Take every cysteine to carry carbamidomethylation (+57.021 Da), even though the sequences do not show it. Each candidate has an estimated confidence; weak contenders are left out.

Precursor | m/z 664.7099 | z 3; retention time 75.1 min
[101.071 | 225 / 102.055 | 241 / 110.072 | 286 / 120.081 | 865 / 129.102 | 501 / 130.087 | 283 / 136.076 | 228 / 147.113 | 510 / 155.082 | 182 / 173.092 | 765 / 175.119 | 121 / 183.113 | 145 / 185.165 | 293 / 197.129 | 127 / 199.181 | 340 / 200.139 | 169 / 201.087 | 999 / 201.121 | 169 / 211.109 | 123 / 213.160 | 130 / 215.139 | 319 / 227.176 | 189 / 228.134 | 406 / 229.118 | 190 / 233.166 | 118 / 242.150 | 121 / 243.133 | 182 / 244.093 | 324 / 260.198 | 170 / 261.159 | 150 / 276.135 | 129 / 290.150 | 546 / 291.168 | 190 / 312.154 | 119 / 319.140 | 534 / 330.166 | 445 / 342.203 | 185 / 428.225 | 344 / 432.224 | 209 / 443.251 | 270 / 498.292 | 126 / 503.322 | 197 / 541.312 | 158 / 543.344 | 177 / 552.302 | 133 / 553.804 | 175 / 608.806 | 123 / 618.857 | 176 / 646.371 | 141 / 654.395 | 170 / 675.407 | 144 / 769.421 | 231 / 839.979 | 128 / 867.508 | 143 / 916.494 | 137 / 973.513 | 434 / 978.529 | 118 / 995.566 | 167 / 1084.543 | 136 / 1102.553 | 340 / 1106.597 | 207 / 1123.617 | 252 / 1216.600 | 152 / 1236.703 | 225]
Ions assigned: 147.11 -> y1; 260.20 -> y2; 503.32 -> y5; 867.51 -> y8; 995.57 -> y9; 498.29 -> y9++; 1123.62 -> y10; 1236.70 -> y11; 618.86 -> y11++; 675.41 -> y12++; 839.98 -> y15++; 201.09 -> b2; 129.10 -> y1-H2O; 130.09 -> y1-NH3; 215.14 -> y4-NH3++; 978.53 -> y9-NH3; 1106.60 -> y10-NH3; 553.80 -> y10-NH3++; 173.09 -> a2; 312.15 -> int(LTD-H2O); 330.17 -> int(LTD); 342.20 -> int(DLL); 443.25 -> int(LTDL); 101.07 -> Q immonium; 102.06 -> E immonium; 110.07 -> H immonium
Best hit: AELTDLLIQQNHIGSVIK
Probability correct: 0.99
Modified residues: none
Calculated mass: 1991.1051 Da
Error: +1.4 ppm
Bonds covered: 10 of 17
Source protein: BRCA2 and CDKN1A-interacting protein (BCCIP, Q9P287)
Position in protein: 90-107
Precursor neutral mass: 1991.108 Da
Stretches of unproven order: A1-E2, T4-L6, N11-I13, G14-V16
Likely co-fragmented peptide: INEGFDLLHSGK, 2+, precursor 665.34. Ions: 228.13 -> b2; 291.17 -> y3; 428.23 -> y4; 541.31 -> y5; 654.40 -> y6; 769.42 -> y7; 916.49 -> y8; 973.51 -> y9; 1102.55 -> y10; 1216.60 -> y11

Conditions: The sample analysed here came from Homo sapiens. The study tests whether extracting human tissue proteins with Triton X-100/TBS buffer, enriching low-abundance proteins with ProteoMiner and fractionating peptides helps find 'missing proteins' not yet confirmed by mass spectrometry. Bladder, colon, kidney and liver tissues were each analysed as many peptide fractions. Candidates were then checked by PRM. Recorded for this sample: material: liver tissue; method: LC-MS/MS, Q Exactive HF. Fragmentation = HCD.